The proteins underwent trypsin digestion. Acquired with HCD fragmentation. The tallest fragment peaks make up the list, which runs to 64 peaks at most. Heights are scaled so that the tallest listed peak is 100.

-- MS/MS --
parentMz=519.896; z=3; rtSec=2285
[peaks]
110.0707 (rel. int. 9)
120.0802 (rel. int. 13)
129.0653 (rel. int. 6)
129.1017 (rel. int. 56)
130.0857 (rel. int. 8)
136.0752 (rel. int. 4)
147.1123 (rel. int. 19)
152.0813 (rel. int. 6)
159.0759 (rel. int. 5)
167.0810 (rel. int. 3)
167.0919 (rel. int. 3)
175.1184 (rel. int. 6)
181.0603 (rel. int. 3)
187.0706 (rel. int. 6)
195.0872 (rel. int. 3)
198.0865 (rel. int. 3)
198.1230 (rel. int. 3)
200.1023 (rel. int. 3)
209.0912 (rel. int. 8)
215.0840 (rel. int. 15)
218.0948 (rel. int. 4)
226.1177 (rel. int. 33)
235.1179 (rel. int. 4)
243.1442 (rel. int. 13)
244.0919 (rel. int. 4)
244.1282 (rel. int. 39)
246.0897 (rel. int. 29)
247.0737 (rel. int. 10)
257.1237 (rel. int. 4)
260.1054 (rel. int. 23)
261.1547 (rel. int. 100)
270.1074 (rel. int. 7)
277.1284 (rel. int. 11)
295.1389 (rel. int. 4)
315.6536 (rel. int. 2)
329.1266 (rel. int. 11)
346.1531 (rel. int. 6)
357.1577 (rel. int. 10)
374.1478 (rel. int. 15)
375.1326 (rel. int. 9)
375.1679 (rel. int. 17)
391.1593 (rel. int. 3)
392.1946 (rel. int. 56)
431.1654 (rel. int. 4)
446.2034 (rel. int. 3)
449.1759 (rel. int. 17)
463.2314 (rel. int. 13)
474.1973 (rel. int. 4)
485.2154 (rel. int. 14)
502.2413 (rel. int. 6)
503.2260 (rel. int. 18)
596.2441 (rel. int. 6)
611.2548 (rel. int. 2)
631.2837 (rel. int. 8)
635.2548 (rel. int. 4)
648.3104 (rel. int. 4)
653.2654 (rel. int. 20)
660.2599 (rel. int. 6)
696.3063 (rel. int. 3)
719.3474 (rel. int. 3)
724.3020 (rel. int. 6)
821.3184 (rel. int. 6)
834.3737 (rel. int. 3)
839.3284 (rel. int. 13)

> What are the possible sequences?
[Acetyl]-HPGDFGADAQGAMNK
Probability: 0.99

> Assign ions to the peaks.
y2	261.1547
y1-H2O	129.1017
y3	392.1946
y2-NH3	244.1282
int. MN	246.0897
int. GAM	260.1054
b6	653.2654
y1	147.1123
y5-NH3	503.2260
b4	449.1759
y3-NH3	375.1679
int. GAMN	374.1478
y4	463.2314
y2-H2O	243.1442
imm F	120.0802
b8	839.3284
b2	277.1284
imm H	110.0707
y1-NH3	130.0857
y6-NH3	631.2837
int. PGD	270.1074
b7	724.3020
b8-H2O	821.3184
int. GA	129.0653
b5	596.2441
a1	152.0813
int. AD	187.0706
int. AD-CO	159.0759
b6-H2O	635.2548
b4-H2O	431.1654
int. GAD	244.0919
int. PGDFG	474.1973
int. AQG	257.1237
y6	648.3104
int. MN-CO	218.0948
int. DFGA	391.1593
int. AQ	200.1023
y7	719.3474
y8	834.3737
y4-NH3	446.2034
a7	696.3063

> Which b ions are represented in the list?
b2, b4, b5, b6, b7 and b8.

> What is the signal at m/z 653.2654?
The signal at m/z 653.2654 is annotated b6: the first 6 residues (HPGDFG), charge 1+.

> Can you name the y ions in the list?
y1, y2, y3, y4, y6, y7 and y8.